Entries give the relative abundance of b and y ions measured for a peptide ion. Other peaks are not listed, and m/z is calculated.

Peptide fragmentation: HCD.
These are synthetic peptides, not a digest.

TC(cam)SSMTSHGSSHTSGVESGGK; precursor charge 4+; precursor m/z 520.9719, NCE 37
147.113 40 y1
204.134 22 y2
261.156 41 y3
262.086 55 b2
348.188 91 y4
477.230 41 y5
505.566 13 y16 3+
576.299 10 y6
595.276 48 y13 2+
633.320 67 y7
663.805 30 y14 2+
707.321 14 y15 2+
720.352 100 y8
757.845 26 y16 2+
821.400 60 y9
823.365 12 y17 2+
958.459 11 y10
1189.544 26 y13

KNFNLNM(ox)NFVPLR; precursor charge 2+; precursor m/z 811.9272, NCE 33
175.119 28 y1
243.145 12 b2
288.203 4 y2
385.256 100 y3
390.214 11 b3
484.324 18 y4
496.735 1 b8 2+
504.257 3 b4
570.269 1 b9 2+
617.341 7 b5
631.393 9 y5
731.383 3 b6
745.436 14 y6
878.419 1 b7
892.471 6 y7
992.462 1 b8
1006.514 14 y8
1119.598 6 y9
1139.530 1 b9
1233.641 5 y10
1238.599 2 b10
1380.709 4 y11
1494.752 2 y12

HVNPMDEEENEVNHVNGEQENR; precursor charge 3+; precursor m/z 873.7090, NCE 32
175.119 13 y1
237.135 100 b2
289.162 23 y2
351.178 31 b3
418.204 4 y3
541.752 11 y9 2+
546.263 19 y4
579.271 8 b5
598.774 10 y10 2+
648.308 3 y11 2+
662.759 4 b11 2+
675.306 5 y5
694.298 10 b6
732.327 27 y6
823.340 6 b7
837.844 5 b14 2+
846.370 82 y7
898.893 4 y15 2+
945.438 52 y8
952.383 9 b8
963.415 8 y16 2+
1020.928 9 y17 2+
1081.426 9 b9
1082.497 32 y9
1134.975 34 y19 2+
1191.996 21 y20 2+
1195.468 4 b10
1196.540 41 y10
1241.530 4 y21 2+
1295.609 12 y11
1324.511 13 b11
1423.579 9 b12
1537.622 11 b13
1667.737 4 y14

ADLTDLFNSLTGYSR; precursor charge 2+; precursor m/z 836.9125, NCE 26
175.119 7 y1
187.071 6 b2
262.151 32 y2
300.155 30 b3
401.203 28 b4
425.214 10 y3
482.236 44 y4
516.230 37 b5
522.759 1 y9 2+
579.301 1 y10 2+
583.283 50 y5
629.314 34 b6
636.815 1 y11 2+
687.338 9 y12 2+
696.367 22 y6
743.880 8 y13 2+
776.383 18 b7
783.400 40 y7
801.394 1 y14 2+
890.425 5 b8
897.442 82 y8
977.457 5 b9
1044.511 100 y9
1090.542 2 b10
1157.595 28 y10
1191.589 3 b11
1248.611 1 b12
1272.622 36 y11
1373.670 19 y12
1411.674 1 b13
1486.754 1 y13

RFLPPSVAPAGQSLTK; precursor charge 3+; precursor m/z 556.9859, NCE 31
147.113 15 y1
248.160 5 y2
257.660 8 b4 2+
306.187 3 b5 2+
349.703 6 b6 2+
361.245 1 y3
399.237 2 b7 2+
401.227 83 y8 2+
417.261 22 b3
434.756 4 b8 2+
436.745 10 y9 2+
448.277 6 y4
514.314 3 b4
576.335 2 y5
611.341 1 b12 2+
626.848 2 y13 2+
633.357 25 y6
698.398 55 b6
704.394 29 y7
797.467 36 b7
801.446 100 y8
868.504 31 b8
872.484 14 y9
1058.584 1 y11

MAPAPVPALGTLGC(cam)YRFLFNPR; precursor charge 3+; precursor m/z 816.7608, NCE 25
175.119 2 y1
203.085 13 b2
300.138 16 b3
371.175 19 b4
468.228 2 b5
567.296 6 b6
665.330 1 y10 2+
800.906 7 y13 2+
857.448 5 y14 2+
892.967 1 y15 2+
941.493 97 y16 2+
991.027 6 y17 2+
1039.554 100 y18 2+
1075.072 12 y19 2+
1123.599 24 y20 2+
1159.117 1 y21 2+

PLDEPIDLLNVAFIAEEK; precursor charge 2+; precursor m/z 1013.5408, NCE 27
147.113 16 y1
211.144 90 b2
276.155 45 y2
326.171 55 b3
405.198 25 y3
455.214 100 b4
476.235 80 y4
589.319 39 y5
736.388 32 y6
780.377 17 b7
807.425 65 y7
893.461 41 b8
906.493 30 y8
1020.536 57 y9
1133.620 46 y10
1246.704 26 y11
1290.694 38 b12
1437.762 29 b13
1815.938 19 y16